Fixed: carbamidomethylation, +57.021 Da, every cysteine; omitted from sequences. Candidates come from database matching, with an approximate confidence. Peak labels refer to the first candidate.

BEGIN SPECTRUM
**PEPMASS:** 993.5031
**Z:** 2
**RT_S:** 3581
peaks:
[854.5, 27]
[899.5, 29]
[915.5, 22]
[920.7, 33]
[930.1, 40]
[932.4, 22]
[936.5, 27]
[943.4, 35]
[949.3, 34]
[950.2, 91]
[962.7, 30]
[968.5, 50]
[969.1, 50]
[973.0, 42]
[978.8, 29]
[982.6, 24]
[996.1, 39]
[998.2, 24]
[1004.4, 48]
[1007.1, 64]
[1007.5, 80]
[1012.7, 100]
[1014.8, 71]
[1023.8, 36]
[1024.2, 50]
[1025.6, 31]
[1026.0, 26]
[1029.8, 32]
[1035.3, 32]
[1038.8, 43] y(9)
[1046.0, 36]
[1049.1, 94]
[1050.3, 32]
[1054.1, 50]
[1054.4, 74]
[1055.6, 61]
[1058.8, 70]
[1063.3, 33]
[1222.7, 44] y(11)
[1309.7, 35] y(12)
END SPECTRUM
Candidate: DVISDFSPSLILCAFSSK - uncertain, 60%
Observed mass: 1984.992 Da

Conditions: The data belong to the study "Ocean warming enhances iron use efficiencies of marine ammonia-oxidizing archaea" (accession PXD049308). Sample: Nitrosopumilus maritimus SCM1. Experimental condition: strain: SCM1; material: whole cells; medium: trace metal clean medium with 1 mM ammonia. The protein sample was treated with trypsin for digestion. Acquisition was done on Orbitrap Fusion. Expect fragment mass errors of up to 0.5 m/z.